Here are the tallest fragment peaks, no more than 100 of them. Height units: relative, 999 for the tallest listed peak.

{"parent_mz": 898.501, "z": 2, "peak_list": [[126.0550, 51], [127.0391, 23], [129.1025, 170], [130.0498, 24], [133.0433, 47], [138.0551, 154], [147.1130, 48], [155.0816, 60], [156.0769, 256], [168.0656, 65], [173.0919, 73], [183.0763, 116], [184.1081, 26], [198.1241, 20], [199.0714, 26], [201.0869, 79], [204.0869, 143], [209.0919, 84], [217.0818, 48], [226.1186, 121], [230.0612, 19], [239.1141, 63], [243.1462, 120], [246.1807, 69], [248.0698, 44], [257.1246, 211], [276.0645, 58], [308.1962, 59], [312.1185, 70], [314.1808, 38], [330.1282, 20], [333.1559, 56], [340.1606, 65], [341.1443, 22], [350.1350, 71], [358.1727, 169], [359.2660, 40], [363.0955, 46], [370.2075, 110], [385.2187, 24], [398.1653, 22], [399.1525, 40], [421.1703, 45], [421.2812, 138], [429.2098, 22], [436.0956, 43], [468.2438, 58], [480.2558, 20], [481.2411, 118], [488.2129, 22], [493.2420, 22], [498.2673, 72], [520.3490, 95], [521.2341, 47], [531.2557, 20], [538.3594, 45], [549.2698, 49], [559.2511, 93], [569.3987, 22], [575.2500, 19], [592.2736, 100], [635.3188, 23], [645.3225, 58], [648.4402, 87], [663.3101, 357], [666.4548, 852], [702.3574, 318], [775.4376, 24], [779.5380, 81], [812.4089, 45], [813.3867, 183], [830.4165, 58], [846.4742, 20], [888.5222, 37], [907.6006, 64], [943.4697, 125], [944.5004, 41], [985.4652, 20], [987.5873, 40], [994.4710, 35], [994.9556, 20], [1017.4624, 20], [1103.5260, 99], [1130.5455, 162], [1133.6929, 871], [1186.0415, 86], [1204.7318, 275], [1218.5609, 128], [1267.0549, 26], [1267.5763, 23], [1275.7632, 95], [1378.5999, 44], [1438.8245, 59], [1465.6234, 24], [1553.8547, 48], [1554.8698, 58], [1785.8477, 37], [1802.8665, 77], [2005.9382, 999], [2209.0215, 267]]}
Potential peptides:
#1 NKDYAAPEGALPPLLVK	0.99
PTMs: none; Formula: C83H134N20O24; Monoisotopic mass: 1794.9880 Da; Bond coverage: 12 of 16; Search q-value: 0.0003; Precursor neutral mass: 1794.987 Da; Stretches of unproven order: N1-K2, P7-E8, G9-A10, P13-L14
Explained peaks: 147.1130 [y1], 246.1807 [y2], 359.2660 [y3], 569.3987 [y5], 666.4548 [y6], 779.5380 [y7], 907.6006 [y9], 1133.6929 [y11], 1204.7318 [y12], 1275.7632 [y13], 1438.8245 [y14], 1553.8547 [y15], 243.1462 [b2], 358.1727 [b3], 521.2341 [b4], 592.2736 [b5], 663.3101 [b6], 1017.4624 [b10], 1130.5455 [b11], 129.1025 [y1-H2O], 226.1186 [b2-NH3], 340.1606 [b3-H2O], 341.1443 [b3-NH3], 575.2500 [b5-NH3], 493.2420 [a4], 635.3188 [a6], 308.1962 [int LPP], 350.1350 [int DYA], 421.1703 [int DYAA], 421.2812 [int LPPL], 468.2438 [int PEGAL], 520.3490 [int PPLLV], 1554.8698 [y15 isotope]

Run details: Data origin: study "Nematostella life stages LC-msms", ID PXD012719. The biological source of the sample is Nematostella vectensis. The digest was prepared with trypsin. Instrument for these spectra: Q Exactive. Multiply charged fragments may be listed at their singly charged m/z, since the data were charge-deconvoluted.